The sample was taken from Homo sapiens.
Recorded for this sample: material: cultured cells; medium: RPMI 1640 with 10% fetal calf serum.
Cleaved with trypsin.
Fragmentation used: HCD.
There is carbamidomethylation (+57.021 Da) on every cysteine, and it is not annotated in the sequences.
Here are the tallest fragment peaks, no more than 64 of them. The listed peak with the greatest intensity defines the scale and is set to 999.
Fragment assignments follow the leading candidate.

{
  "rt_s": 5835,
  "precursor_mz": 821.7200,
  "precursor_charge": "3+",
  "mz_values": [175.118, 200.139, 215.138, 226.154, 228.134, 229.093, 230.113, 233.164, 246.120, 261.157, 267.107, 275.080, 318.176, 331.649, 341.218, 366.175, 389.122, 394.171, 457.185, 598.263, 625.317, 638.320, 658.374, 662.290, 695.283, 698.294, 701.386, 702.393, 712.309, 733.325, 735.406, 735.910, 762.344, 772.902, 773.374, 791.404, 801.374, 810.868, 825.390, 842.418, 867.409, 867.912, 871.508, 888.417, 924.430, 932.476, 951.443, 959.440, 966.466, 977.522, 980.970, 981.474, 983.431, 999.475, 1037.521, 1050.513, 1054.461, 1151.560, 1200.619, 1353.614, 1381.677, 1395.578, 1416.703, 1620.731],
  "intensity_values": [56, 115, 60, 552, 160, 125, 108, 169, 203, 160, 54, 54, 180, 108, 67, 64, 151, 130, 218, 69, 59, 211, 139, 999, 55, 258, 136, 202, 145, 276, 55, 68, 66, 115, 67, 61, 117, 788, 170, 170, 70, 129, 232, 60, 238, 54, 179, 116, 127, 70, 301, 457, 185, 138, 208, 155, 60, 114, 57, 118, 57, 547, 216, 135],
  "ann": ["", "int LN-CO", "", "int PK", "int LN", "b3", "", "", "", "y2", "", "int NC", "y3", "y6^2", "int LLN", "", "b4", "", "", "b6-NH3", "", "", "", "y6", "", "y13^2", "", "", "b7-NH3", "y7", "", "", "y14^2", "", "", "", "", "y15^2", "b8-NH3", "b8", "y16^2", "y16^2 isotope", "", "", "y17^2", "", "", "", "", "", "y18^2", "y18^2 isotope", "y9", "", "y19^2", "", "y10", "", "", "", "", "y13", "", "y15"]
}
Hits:
1. GGNCLLNIPKPDEAYSAPSCGNK picked at isotope +1 | 0.90
Elemental formula: C103H164N30O36S2; Explained intensity: 63%; Cleavages seen: 14 of 22; Organism: Homo sapiens; Observed mass: 2462.138 Da (M+1 peak)